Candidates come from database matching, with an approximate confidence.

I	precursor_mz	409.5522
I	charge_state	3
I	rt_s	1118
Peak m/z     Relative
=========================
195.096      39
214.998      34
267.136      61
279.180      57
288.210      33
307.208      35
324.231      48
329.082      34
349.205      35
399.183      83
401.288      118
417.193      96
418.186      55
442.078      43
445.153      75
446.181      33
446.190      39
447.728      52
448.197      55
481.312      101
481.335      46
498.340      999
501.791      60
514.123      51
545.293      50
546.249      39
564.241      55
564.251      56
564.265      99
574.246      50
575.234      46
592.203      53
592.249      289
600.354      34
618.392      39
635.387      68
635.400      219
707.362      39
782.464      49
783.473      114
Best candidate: HSGYFHPLLR, probability 99%
Calculated mass: 1225.6356 Da
Precursor mass error: -0.7 ppm
Intensity explained: 54%
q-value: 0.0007
Organism: Mus musculus
Observed mass: 1225.635 Da
Order not shown by the fragments: S2-Y4, L8-R10
Peak labels:
  401.288 y3+
  448.197 internal-YFH
  481.312 y4-NH3+
  498.340 y4+
  545.293 y9++
  574.246 b5-H2O+
  592.249 b5+
  635.400 y5+
  782.464 y6+

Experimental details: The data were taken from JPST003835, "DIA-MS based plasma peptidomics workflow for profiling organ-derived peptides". The sample comes from Mus musculus. Sample details: material: liver; extract: endogenous peptide extract. Data were acquired on peptides that had not been treated with a protease. The experiment used timsTOF HT as its mass spectrometer.